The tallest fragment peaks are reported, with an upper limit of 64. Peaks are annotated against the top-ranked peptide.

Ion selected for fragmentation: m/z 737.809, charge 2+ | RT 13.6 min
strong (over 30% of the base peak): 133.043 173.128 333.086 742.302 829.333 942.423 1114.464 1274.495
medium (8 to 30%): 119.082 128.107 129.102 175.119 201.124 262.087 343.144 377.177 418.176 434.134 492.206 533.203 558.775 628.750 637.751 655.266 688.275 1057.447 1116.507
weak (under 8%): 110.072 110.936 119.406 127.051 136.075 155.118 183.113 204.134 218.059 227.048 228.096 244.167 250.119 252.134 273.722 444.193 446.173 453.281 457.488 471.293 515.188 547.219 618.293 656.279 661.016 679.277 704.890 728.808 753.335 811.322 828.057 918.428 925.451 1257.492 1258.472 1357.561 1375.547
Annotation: 175.12 [y1 +R] | 377.18 [y3 +SD] | 492.21 [y4 +D] | 655.27 [y5 +Y] | 742.30 [y6 +S] | 829.33 [y7 +S] | 942.42 [y8 +L] | 1057.45 [y9 +D] | 1114.46 [y10 +G] | 1274.50 [y11 +C(cam)] | 637.75 [y11++] | 1375.55 [y12 +T] | 688.28 [y12++] | 201.12 [b2 +VT] | 418.18 [b4 +C(cam)G] | 533.20 [b5 +D] | 811.32 [y7-H2O] | 628.75 [y11-H2O++] | 679.28 [y12-H2O++] | 183.11 [b2-H2O] | 343.14 [b3-H2O] | 515.19 [b5-H2O] | 173.13 [a2] | 728.81 [p-H2O++] | 218.06 [int. C(cam)G] | 262.09 [int. TC(cam)] | 333.09 [int. C(cam)GD] | 434.13 [int. TC(cam)GD] | 446.17 [int. C(cam)GDL] | 133.04 [C(cam) immonium] | 136.08 [Y immonium]
Best hit: VTC(cam)GDLSSYDSDR
Estimated confidence: 99%
Bonds covered: 11 of 12; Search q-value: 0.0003; Taxon: Homo sapiens; Stretches of unproven order: S11-D12

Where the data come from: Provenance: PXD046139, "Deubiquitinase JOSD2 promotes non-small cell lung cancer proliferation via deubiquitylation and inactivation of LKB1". Species of origin: Homo sapiens. Sample conditions: material: cell lysate affinity pull-down. The sample was digested using trypsin. The instrument was Q Exactive Plus, and the fragmentation method was HCD.